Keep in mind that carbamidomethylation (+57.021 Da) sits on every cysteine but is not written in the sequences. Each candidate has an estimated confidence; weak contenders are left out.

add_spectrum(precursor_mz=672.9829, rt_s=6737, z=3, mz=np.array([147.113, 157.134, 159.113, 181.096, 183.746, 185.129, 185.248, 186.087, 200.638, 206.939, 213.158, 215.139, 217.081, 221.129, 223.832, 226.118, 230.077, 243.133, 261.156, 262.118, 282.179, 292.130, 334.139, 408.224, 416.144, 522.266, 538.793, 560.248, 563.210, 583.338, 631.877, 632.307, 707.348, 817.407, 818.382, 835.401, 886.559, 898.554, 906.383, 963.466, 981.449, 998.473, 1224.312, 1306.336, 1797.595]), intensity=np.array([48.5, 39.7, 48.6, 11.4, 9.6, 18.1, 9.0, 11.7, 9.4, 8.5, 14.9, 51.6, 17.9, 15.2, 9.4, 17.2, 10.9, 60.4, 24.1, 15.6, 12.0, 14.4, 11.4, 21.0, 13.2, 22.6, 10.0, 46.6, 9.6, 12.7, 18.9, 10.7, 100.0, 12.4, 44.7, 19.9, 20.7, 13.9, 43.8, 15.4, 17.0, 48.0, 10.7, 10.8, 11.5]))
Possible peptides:
1. LETFDANDLYQGQNFNK (0.99)
Mods: none; Chemical formula: C89H129N23O31; Calculated mass: 2015.9225 Da; Matched intensity: 57%; From protein: Rho guanine nucleotide exchange factor 7 (Arhgef7, Q9ES28); Precursor neutral mass: 2015.927 Da; Order not fixed by the main ion series: L1-E2, T3-D8, G12-Q13
Marked peaks:
| m/z | ion |
|---|---|
| 147.113 | y1 |
| 186.087 | int. AN |
| 215.139 | a2 |
| 230.077 | int. ND |
| 243.133 | b2 |
| 261.156 | y2 |
| 262.118 | int. NF |
| 292.130 | int. YQ |
| 334.139 | int. FDA |
| 408.224 | y3 |
| 416.144 | int. DAND |
| 522.266 | y4 |
| 707.348 | y6 |
| 818.382 | y7-NH3 |
| 835.401 | y7 |
| 906.383 | b8 |
| 981.449 | y8-NH3 |
| 998.473 | y8 |

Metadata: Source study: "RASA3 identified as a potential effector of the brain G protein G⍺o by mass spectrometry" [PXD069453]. The analysed material came from Mus musculus. The sample: material: whole brain lysate immunoprecipitate; treatment: control IgG IP; extract: gel plug in-gel tryptic digest. Proteolytic enzyme: trypsin. These are HCD spectra acquired on Q Exactive Plus.